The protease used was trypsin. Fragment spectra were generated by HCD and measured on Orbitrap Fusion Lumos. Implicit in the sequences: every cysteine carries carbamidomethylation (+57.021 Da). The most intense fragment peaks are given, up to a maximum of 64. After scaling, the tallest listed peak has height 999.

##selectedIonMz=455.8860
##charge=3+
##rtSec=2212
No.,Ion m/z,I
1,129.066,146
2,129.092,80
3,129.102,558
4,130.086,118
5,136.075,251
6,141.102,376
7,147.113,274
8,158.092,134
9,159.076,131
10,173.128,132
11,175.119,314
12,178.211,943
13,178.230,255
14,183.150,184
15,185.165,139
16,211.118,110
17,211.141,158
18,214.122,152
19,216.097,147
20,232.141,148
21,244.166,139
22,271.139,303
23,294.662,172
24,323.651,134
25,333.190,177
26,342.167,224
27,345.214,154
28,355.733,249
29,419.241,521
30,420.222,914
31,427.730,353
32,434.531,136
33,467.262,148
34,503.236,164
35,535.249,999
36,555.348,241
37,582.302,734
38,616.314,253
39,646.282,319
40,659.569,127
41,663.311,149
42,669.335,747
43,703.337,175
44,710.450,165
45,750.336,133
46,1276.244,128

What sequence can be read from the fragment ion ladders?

With m/z 455.8860 and charge 3+, the precursor has a neutral mass of 1364.636 Da.

y ladder as read from the C-terminus, with water plus a proton (19.018) as the base:
y1 175.119: +156.101 = R
y2 232.141: +57.022 = G
y3 333.190: +101.049 = T
y4 420.222: +87.032 = S
y5 535.249: +115.027 = D
y6 663.311: +128.062 = Q
y7 750.336: +87.025 = S
Subtracting the last y ion from MH+: 615.31 = an unresolved gap

b series (read from the N-terminus; start 1.007, a proton):
b? 503.236: +502.229 = an unresolved gap
b? 616.314: +113.078 = L/I
b? 703.337: +87.023 = S

Sequence with mass gaps: [502.229]LSQDSTGR. I and L are not distinguished.

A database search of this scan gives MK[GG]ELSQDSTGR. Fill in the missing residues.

MK[GG]E accounts for the 502.229 gap (calc. 502.221).
Peptide mass: 1364.635 Da (calculated).

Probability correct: 99%
Peaks accounted for:
mz,ion
158.092,y1-17
175.119,y1
232.141,y2
333.190,y3
420.222,y4
503.236,b3
535.249,y5
616.314,b4
646.282,y6-17
663.311,y6
703.337,b5
750.336,y7